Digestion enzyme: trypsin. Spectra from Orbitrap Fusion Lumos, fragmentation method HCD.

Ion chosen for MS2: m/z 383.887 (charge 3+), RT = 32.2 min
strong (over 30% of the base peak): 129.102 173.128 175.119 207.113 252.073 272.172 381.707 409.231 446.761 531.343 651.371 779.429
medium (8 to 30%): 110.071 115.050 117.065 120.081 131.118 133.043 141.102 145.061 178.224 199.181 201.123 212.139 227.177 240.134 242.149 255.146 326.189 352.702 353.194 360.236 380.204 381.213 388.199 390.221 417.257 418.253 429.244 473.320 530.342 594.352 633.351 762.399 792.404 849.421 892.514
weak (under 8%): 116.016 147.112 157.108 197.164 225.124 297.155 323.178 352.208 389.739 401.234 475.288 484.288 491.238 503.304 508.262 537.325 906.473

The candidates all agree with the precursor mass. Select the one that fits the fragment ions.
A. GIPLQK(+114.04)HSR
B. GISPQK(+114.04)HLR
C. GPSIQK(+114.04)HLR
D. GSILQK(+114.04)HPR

D fits best. The matched b and y ions number 1 for A, 3 for B, 1 for C and 11 for D.

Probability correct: 99%
Fragment assignments:
imm(H)	110.071
a2	117.065
b2	145.061
y1-H2O	157.108
internal SI-CO	173.128
y1	175.119
internal IL-CO	199.181
internal SI	201.123
internal IL	227.177
b3-H2O	240.134
internal LQ	242.149
y2-NH3	255.146
y2	272.172
y4²⁺	326.189
internal K(+114.04)H-CO	352.208
internal K(+114.04)H	380.204
y5-NH3²⁺	381.707
y5²⁺	390.221
y3	409.231
y6²⁺	446.761
internal LQK(+114.04)	484.288
y7²⁺	503.304
internal QK(+114.04)H	508.262
y4	651.371
y5-NH3	762.399
y5	779.429
y6	892.514